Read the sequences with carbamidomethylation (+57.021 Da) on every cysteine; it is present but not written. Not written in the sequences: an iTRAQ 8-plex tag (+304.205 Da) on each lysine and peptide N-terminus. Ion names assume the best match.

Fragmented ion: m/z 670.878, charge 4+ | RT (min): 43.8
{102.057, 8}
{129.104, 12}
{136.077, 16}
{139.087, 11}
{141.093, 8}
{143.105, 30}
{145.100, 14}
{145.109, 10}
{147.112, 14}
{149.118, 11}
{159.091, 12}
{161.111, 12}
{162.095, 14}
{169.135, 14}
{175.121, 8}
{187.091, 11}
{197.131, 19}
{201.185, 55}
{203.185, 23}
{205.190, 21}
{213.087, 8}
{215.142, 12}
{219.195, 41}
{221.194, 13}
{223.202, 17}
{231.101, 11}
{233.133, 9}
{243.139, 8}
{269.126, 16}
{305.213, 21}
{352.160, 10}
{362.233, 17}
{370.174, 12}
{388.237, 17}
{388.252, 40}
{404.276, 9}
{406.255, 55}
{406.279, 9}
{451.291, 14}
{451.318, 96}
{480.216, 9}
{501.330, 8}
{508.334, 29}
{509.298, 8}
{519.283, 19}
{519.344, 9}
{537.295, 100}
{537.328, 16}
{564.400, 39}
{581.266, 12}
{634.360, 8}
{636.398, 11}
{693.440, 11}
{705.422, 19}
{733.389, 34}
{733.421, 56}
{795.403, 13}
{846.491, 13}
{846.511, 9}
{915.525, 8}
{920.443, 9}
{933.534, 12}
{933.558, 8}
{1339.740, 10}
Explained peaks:
451.318: y1
564.400: y2
693.440: y3
406.255: b1
537.295: b2
634.360: b3
733.421: b4
846.511: b5
933.534: b6
519.283: b2-H2O
915.525: b6-H2O
509.298: a2
705.422: a4
370.174: PGNT internal
305.213: whole tag
Assignment: TMPVLSPGNTQTLTELELK
Probability: 99%
Modified residues: only the fixed ones | Chemical formula: C104[13C]14H202N28[15N]2O37S | Monoisotopic mass: 2679.4978 Da | Intensity explained: 38% | Backbone bonds with an ion: 9 of 18 | Source protein: Nuclear pore complex protein Nup85 (NUP85, A0ABI8AJQ3) | Observed mass: 2679.483 Da

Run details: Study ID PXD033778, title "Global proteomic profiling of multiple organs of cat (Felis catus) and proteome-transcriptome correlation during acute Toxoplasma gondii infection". Organism: Felis catus. Experimental condition: time: 7 days post-infection. Protein cleavage by trypsin. The mass spectrometer used for acquisition was TripleTOF 5600.